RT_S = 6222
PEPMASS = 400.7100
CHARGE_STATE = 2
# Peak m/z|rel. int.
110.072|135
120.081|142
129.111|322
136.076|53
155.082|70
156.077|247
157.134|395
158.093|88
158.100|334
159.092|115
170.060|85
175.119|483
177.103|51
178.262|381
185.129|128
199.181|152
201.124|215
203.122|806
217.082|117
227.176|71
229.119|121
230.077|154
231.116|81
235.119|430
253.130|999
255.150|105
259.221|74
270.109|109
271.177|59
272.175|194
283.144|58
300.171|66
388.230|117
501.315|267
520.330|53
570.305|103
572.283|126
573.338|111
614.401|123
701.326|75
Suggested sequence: MVGFLPH
Conf.: fairly confident
Molecular formula: C38H57N9O8S | Explained intensity: 38% | Bond coverage: 3 of 6 | Neutral mass: 799.405 Da | Termini: one end was not made by the enzyme
Peak labels:
- y1, 156.08
- y2, 253.13
- y5, 570.31
- b2, 231.12
- y2-H2O, 235.12
- a2, 203.12
- imm. H, 110.07
- imm. F, 120.08

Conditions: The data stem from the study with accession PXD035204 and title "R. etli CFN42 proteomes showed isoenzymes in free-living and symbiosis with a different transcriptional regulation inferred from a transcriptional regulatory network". The material is from Rhizobium etli CFN 42. Recorded for this sample: strain: CFN42; material: free-living cells; setting: free-living culture; time: 6 h growth; medium: minimal medium with ammonium chloride and succinate. Digestion enzyme: trypsin. The peptide ions were fragmented by HCD; the mass spectrometer was LTQ.